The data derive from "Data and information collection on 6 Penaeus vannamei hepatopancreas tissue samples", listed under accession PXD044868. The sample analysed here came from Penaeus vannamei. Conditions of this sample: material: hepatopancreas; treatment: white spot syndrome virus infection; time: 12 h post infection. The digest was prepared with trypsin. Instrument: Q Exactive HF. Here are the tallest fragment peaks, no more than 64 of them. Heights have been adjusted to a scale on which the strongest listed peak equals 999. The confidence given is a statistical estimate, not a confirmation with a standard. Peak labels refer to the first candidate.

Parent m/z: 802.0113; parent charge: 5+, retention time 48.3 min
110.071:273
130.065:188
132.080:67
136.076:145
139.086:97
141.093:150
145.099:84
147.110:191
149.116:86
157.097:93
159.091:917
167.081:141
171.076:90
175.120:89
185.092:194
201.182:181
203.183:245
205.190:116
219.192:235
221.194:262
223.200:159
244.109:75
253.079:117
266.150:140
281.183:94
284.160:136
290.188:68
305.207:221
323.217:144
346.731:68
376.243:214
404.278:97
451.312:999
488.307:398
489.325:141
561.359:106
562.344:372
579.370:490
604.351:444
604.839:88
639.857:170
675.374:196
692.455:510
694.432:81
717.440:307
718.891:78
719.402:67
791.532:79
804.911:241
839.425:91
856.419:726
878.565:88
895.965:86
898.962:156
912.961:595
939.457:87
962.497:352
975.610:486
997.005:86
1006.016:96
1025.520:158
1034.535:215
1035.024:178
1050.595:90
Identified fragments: 451.312 is y1, 579.370 is y2, 290.188 is y2^2, 692.455 is y3, 346.731 is y3^2, 791.532 is y4, 878.565 is y5, 975.610 is y6, 488.307 is y6^2, 376.243 is b1, 489.325 is b2, 604.351 is b3, 717.440 is b4, 639.857 is b10^2, 675.374 is b11^2, 718.891 is b12^2, 804.911 is b14^2, 856.419 is b15^2, 912.961 is b16^2, 962.497 is b17^2, 1006.016 is b18^2, 1034.535 is b19^2, 561.359 is y2-H2O, 562.344 is y2-NH3, 997.005 is b18-H2O^2, 1025.520 is b19-H2O^2, 157.097 is internal PS-CO, 167.081 is internal PS-H2O, 185.092 is internal PS, 266.150 is internal PSV-H2O, 284.160 is internal PSV, 110.071 is Imm-H, 159.091 is Imm-W
Candidate sequences: {"(itraq8)-AIDIPAQGHAASGDCIVSGWGTTSEGGSTPSVLQK(itraq8)": "99%"}
Mods: an iTRAQ 8-plex tag on the N-terminus and an iTRAQ 8-plex tag on K35; Chemical formula: C158[13C]14H277N47[15N]2O58S; Monoisotopic mass: 4005.0363 Da; Error: -4.0 ppm; Matched intensity: 70%; Cleavages seen: 19 of 34; Precursor neutral mass: 4005.020 Da; Residues the ladder does not order: P5-A10, G13-D14, W20-T29